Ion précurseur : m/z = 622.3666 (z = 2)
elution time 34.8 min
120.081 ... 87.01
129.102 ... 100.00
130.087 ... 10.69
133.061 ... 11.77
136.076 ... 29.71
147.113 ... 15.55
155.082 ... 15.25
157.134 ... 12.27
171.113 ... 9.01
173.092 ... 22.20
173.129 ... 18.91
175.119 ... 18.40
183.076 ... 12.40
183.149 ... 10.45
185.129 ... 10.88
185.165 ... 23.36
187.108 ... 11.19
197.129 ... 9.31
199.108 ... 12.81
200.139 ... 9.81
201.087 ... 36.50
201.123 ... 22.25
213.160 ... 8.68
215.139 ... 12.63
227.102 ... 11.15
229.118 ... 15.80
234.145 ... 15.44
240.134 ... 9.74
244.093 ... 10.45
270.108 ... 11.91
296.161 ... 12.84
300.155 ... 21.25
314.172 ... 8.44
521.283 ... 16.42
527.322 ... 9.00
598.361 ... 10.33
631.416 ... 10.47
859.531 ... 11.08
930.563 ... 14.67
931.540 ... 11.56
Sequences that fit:
- EALADLAKVVSK (99%)
Modified residues: none | Theoretical neutral mass: 1242.7184 Da | Mass error: +0.2 ppm | Matched intensity: 40% | Bond coverage: 6 of 11 | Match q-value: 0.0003 | From protein: Bet v1-like protein (AA0117_g4535, A0A177DF78) | Location: 140-151 | Measured neutral mass: 1242.719 Da
Assigned peaks:
120.081 ... 87.01 = ?
129.102 ... 100.00 = y1-H2O
130.087 ... 10.69 = y1-NH3
133.061 ... 11.77 = ?
136.076 ... 29.71 = ?
147.113 ... 15.55 = y1
155.082 ... 15.25 = ?
157.134 ... 12.27 = ?
171.113 ... 9.01 = ?
173.092 ... 22.20 = a2
173.129 ... 18.91 = ?
175.119 ... 18.40 = ?
183.076 ... 12.40 = b2-H2O
183.149 ... 10.45 = ?
185.129 ... 10.88 = ?
185.165 ... 23.36 = ?
187.108 ... 11.19 = ?
197.129 ... 9.31 = ?
199.108 ... 12.81 = ?
200.139 ... 9.81 = ?
201.087 ... 36.50 = b2
201.123 ... 22.25 = ?
213.160 ... 8.68 = ?
215.139 ... 12.63 = ?
227.102 ... 11.15 = ?
229.118 ... 15.80 = ?
234.145 ... 15.44 = y2
240.134 ... 9.74 = ?
244.093 ... 10.45 = ?
270.108 ... 11.91 = ?
296.161 ... 12.84 = b3-H2O
300.155 ... 21.25 = internal-LAD
314.172 ... 8.44 = b3
521.283 ... 16.42 = ?
527.322 ... 9.00 = ?
598.361 ... 10.33 = ?
631.416 ... 10.47 = y6
859.531 ... 11.08 = y8
930.563 ... 14.67 = y9
931.540 ... 11.56 = ?

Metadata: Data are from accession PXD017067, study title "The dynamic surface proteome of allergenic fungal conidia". Conditions of this sample: organism: Alternaria alternata; material: resting conidia. Cleaved with trypsin. Note that the instrument was Q Exactive.